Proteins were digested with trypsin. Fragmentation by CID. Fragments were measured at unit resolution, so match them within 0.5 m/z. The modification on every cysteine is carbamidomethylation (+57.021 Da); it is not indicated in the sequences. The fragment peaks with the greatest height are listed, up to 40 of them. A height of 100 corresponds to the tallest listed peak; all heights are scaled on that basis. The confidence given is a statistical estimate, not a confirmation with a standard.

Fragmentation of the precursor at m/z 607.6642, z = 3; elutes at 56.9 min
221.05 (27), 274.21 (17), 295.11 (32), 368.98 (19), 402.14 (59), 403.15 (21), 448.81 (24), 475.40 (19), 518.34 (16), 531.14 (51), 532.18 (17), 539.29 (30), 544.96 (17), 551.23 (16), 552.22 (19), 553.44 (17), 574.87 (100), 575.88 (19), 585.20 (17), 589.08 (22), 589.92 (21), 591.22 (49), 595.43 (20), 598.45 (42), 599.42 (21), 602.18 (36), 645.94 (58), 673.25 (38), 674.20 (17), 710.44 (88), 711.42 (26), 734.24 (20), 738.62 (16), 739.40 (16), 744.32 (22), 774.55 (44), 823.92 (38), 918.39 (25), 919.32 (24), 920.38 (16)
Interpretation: IAHLQAMLAQAAAEGAVR
Assignment confidence: almost certain
Alternative assignments: none
Molecular formula: C78H133N25O23S
Theoretical neutral mass: 1819.9727 Da
Matched intensity: 56%
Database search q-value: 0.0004
Residues the ladder does not order: I1-A9, G15-A16
Identified fragments:
m/z 274.21: y2 +VR
m/z 402.14: y4 +GA
m/z 531.14: y5 +E
m/z 602.18: y6 +A
m/z 673.25: y7 +A
m/z 744.32: y8 +A
m/z 475.40: b9 2+
m/z 539.29: b10 2+ +Q
m/z 574.87: b11 2+ +A
m/z 645.94: b13 2+ +AA
m/z 710.44: b14 2+ +E
m/z 774.55: b16 2+ +GA
m/z 823.92: b17 2+ +V
m/z 585.20: y6-NH3 or y12-H2O 2+
m/z 403.15: y4 13C
m/z 532.18: y5 13C
m/z 674.20: y7 13C